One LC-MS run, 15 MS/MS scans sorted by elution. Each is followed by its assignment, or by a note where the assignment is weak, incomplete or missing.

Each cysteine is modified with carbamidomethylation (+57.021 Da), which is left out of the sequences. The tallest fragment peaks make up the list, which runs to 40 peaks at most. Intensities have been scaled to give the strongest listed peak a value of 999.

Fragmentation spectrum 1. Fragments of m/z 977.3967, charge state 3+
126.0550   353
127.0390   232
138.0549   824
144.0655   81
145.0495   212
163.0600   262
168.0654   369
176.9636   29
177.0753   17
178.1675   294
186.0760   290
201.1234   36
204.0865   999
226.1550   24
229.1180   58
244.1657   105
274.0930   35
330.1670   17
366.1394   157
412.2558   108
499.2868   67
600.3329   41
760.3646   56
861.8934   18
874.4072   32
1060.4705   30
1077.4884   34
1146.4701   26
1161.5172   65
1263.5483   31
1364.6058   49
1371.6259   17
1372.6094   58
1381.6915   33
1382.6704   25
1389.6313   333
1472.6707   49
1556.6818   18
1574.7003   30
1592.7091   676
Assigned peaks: HexNAc fragment oxonium 138.0549 | HexNAc fragment oxonium 144.0655 | HexNAc-2H2O oxonium 168.0654 | HexNAc-H2O oxonium 186.0760 | a2 201.1234 | HexNAc oxonium 204.0865 | y2-H2O 226.1550 | b2 229.1180 | y2 244.1657 | b3 330.1670 | HexHexNAc oxonium 366.1394 | y4 412.2558 | y5 499.2868 | y6 600.3329 | y7 760.3646 | y8 874.4072 | y10 1060.4705 | b11 1146.4701 | y11 1161.5172 | Y0 1389.6313 | Y1 1592.7091
Top hit: VETGEN[Glycan:HexNAc2Hex7]CTSPAPK, 0.90
Intensity explained: 71%
Bonds covered: 8 of 12
Order not fixed by the main ion series: V1-E2, G4-E5, P10-A11, P12-K13

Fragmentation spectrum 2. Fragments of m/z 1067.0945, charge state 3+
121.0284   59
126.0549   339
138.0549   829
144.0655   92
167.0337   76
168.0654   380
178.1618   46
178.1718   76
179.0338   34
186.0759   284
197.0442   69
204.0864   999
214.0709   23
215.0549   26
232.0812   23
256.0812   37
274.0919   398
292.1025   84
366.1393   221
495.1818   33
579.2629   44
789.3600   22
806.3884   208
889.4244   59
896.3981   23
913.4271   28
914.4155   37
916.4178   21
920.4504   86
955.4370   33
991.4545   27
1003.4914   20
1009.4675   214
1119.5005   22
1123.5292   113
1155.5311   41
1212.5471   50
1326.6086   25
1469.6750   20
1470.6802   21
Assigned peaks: no ion series assigned
Top hit: no confident match

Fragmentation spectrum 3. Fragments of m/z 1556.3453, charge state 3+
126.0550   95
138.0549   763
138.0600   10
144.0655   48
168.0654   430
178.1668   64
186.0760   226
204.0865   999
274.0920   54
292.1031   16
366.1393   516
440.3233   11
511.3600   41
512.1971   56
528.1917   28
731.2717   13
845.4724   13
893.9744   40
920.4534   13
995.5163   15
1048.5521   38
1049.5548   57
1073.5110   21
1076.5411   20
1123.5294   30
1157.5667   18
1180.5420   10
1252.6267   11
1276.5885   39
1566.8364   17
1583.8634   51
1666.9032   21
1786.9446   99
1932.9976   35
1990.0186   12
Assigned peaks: no ion series assigned
Top hit: unassigned

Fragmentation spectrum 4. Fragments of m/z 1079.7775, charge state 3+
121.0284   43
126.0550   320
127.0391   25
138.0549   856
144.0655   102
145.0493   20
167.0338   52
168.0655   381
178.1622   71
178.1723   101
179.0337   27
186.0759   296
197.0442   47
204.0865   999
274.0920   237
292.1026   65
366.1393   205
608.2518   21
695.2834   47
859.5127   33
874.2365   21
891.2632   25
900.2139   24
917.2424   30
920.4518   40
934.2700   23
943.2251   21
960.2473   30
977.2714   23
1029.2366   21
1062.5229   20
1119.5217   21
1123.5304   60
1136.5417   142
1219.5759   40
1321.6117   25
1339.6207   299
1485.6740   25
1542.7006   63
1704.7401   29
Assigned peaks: HexNAc fragment oxonium 138.0549 | HexNAc fragment oxonium 144.0655 | HexNAc-2H2O oxonium 168.0655 | HexNAc-H2O oxonium 186.0759 | HexNAc oxonium 204.0865 | NeuAc-H2O oxonium 274.0920 | NeuAc oxonium 292.1026 | HexHexNAc oxonium 366.1393 | y6 608.2518 | y7 695.2834 | Y0 1136.5417 | Y1 1339.6207 | Y1+Fuc 1485.6740 | Y2 1542.7006 | Y3 1704.7401
Top hit: ITN[Glycan:HexNAc5Hex4Fuc1NeuAc1]ISSDDSGK, 0.90
Intensity explained: 76%
Bonds covered: 2 of 10
Order not fixed by the main ion series: I1-I4, S6-K11

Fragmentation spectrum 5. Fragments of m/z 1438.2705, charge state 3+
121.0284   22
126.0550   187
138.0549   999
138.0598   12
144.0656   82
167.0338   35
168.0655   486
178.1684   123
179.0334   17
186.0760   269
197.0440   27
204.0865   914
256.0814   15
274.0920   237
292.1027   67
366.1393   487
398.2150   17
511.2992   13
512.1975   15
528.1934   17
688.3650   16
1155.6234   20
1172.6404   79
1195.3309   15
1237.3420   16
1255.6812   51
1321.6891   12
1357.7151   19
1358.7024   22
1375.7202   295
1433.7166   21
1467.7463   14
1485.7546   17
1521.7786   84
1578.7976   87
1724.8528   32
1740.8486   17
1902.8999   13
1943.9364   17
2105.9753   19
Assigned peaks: HexNAc fragment oxonium 138.0549 | HexNAc fragment oxonium 144.0656 | HexNAc-2H2O oxonium 168.0655 | HexNAc-H2O oxonium 186.0760 | HexNAc oxonium 204.0865 | NeuAc-H2O oxonium 274.0920 | NeuAc oxonium 292.1027 | HexHexNAc oxonium 366.1393 | y3 398.2150 | y4 511.2992 | HexHexNAcFuc oxonium 512.1975 | Hex2HexNAc oxonium 528.1934 | Y1++ 688.3650 | Y0 1172.6404 | Y1 1375.7202 | Y1+Fuc 1521.7786 | Y2 1578.7976 | Y2+Fuc 1724.8528 | Y3 1740.8486 | Y4 1902.8999
Top hit: LVNSTFLHNK, glycosylated (about 3139 Da of glycan, composition uncertain), taking the precursor as the M+1 isotope peak, 0.90

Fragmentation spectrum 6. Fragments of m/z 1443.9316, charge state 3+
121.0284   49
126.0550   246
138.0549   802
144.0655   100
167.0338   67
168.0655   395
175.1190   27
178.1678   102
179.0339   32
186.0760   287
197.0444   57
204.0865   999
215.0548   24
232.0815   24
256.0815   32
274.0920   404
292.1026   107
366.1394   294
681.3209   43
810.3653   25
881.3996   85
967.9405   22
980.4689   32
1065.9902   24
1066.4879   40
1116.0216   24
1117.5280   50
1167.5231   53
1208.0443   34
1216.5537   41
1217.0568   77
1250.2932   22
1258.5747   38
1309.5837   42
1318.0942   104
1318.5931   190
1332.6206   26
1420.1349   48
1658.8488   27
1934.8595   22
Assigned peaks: HexNAc fragment oxonium 138.0549 | HexNAc fragment oxonium 144.0655 | HexNAc-2H2O oxonium 168.0655 | y1 175.1190 | HexNAc-H2O oxonium 186.0760 | HexNAc oxonium 204.0865 | NeuAc-H2O oxonium 274.0920 | NeuAc oxonium 292.1026 | HexHexNAc oxonium 366.1394 | y5 681.3209 | y6 810.3653 | y7 881.3996 | y8 980.4689 | y19++ 1065.9902 | y19++ 13C 1066.4879 | y9 1117.5280 | Y0++ 1216.5537 | Y0++ 13C 1217.0568 | Y1++ 1318.0942 | Y1++ 13C 1318.5931 | y11 1332.6206
Top hit: SDVPNTSPNSTSQHVAEFETER carrying about 1898 Da of N-glycan of unsettled composition, 0.90

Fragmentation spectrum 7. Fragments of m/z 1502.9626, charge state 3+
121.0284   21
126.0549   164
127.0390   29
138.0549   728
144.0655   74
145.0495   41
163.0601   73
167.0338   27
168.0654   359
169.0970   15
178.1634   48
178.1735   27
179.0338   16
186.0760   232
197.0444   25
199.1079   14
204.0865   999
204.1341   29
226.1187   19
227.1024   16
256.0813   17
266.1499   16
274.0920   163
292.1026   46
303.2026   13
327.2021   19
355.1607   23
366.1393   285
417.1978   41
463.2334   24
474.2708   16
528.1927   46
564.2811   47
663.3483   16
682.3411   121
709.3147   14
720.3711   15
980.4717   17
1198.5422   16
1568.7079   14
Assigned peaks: no ion series assigned
Top hit: no peptide assigned

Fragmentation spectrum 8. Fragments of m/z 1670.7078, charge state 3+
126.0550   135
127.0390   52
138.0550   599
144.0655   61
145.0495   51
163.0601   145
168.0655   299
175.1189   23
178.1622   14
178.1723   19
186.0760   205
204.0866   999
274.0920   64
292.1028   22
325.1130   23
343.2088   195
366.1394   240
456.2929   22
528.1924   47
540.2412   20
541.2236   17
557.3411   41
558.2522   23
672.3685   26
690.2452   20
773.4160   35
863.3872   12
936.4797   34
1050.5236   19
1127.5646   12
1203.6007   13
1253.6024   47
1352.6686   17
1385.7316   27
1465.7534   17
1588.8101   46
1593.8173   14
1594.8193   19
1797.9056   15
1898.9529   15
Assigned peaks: no ion series assigned
Top hit: not identified

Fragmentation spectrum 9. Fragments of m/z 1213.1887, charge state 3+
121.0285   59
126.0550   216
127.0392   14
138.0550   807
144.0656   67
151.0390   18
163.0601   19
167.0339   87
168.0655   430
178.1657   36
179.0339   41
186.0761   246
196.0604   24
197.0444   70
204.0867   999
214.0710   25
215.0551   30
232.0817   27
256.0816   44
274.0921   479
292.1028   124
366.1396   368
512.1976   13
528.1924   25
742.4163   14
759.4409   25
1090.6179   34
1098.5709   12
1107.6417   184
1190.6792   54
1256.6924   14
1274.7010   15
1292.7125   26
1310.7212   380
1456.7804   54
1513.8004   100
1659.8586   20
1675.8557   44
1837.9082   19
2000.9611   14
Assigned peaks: no ion series assigned
Top hit: unassigned

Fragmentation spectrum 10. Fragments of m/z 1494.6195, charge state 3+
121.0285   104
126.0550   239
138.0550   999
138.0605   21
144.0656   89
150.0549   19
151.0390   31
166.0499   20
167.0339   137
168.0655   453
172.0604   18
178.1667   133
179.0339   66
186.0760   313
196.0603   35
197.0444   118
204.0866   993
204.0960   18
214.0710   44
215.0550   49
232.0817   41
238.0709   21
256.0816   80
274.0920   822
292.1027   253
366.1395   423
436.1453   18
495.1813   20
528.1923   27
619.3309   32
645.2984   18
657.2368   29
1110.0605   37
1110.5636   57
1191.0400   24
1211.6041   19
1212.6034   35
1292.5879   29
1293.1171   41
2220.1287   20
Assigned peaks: no ion series assigned
Top hit: unassigned

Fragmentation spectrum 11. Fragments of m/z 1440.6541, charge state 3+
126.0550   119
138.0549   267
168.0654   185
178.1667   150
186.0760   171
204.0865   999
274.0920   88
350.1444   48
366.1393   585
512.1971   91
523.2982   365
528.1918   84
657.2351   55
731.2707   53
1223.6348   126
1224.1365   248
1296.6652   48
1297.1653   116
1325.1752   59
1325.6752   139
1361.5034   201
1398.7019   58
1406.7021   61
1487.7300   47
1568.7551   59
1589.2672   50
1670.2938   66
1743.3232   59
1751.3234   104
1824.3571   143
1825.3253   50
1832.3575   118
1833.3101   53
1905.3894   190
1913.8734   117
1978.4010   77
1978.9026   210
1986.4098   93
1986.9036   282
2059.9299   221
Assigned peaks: no ion series assigned
Top hit: not identified

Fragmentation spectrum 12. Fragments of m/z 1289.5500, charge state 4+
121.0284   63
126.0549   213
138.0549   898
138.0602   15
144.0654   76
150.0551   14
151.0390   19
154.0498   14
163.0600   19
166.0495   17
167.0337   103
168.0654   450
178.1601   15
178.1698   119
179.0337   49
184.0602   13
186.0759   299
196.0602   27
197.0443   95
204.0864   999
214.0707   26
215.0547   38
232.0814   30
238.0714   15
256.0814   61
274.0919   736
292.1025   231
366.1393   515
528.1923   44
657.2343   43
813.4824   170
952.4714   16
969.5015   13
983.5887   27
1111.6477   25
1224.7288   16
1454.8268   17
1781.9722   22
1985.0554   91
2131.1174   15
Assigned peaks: HexNAc fragment oxonium 138.0549 | HexNAc fragment oxonium 144.0654 | HexNAc-2H2O oxonium 168.0654 | HexNAc-H2O oxonium 186.0759 | HexNAc oxonium 204.0864 | NeuAc-H2O oxonium 274.0919 | NeuAc oxonium 292.1025 | HexHexNAc oxonium 366.1393 | Hex2HexNAc oxonium 528.1923 | HexHexNAcNeuAc oxonium 657.2343 | y9 813.4824 | b9-NH3 952.4714 | b9 969.5015 | y11 983.5887 | y12 1111.6477 | y13 1224.7288 | y15 1454.8268 | Y0 1781.9722 | Y1 1985.0554 | Y1+Fuc 2131.1174
Top hit: NN[Glycan:HexNAc6Hex7Fuc1NeuAc3]VTEIQGIPGAASGLIK isolated at M+1, 0.90
Intensity explained: 83%
Bonds covered: 5 of 17
Order not fixed by the main ion series: N1-V3, T4-E5, G8-I9, P10-K18

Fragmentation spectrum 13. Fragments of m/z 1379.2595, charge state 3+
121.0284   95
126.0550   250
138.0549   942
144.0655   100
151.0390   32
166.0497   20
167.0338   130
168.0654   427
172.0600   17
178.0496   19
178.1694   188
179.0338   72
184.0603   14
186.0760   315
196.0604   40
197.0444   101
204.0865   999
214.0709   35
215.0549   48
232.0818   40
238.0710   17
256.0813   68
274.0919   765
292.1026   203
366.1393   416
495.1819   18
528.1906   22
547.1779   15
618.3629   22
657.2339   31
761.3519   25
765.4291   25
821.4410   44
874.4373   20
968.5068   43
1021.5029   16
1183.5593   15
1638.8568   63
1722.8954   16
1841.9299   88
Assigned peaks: HexNAc fragment oxonium 138.0549 | HexNAc fragment oxonium 144.0655 | HexNAc-2H2O oxonium 168.0654 | HexNAc-H2O oxonium 186.0760 | HexNAc oxonium 204.0865 | NeuAc-H2O oxonium 274.0919 | NeuAc oxonium 292.1026 | HexHexNAc oxonium 366.1393 | Hex2HexNAc oxonium 528.1906 | y5 618.3629 | HexHexNAcNeuAc oxonium 657.2339 | b7 761.3519 | y6 765.4291 | b8 874.4373 | b9 1021.5029 | Y0 1638.8568 | Y1 1841.9299
Top hit: MTQESALIFPFLNK with an N-glycan of about 2497 Da, composition not settled, 0.90

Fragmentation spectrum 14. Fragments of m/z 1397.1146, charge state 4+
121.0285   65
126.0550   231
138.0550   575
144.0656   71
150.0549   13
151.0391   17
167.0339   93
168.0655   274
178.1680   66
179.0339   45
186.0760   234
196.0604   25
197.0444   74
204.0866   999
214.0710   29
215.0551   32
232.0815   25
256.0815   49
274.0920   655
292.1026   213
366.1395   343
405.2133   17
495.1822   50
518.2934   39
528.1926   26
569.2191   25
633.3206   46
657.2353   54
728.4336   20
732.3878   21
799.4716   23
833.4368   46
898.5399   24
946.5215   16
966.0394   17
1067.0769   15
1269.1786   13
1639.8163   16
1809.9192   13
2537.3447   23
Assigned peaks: no ion series assigned
Top hit: unidentified

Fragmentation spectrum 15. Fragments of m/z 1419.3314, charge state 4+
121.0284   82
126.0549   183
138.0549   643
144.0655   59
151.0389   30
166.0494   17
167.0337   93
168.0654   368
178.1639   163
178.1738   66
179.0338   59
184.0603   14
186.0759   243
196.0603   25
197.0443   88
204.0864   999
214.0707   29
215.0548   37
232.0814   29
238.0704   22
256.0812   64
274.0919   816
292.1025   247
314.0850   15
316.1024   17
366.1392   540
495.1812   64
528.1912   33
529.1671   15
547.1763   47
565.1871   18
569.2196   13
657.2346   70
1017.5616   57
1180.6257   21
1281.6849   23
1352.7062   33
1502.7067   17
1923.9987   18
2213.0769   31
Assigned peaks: no ion series assigned
Top hit: no confident match

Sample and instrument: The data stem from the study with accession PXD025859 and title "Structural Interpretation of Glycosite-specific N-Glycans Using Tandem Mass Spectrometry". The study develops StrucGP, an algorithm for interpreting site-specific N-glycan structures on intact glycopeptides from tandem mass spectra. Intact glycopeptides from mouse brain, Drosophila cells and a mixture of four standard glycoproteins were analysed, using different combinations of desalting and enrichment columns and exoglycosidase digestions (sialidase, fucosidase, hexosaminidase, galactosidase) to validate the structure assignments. Conditions of this sample: organism: Mus musculus; material: brain; treatment: untreated; extract: C18 desalting, MAX then HILIC glycopeptide enrichment. Enzymatic digestion was performed using trypsin. Setup: Orbitrap Fusion Lumos, HCD.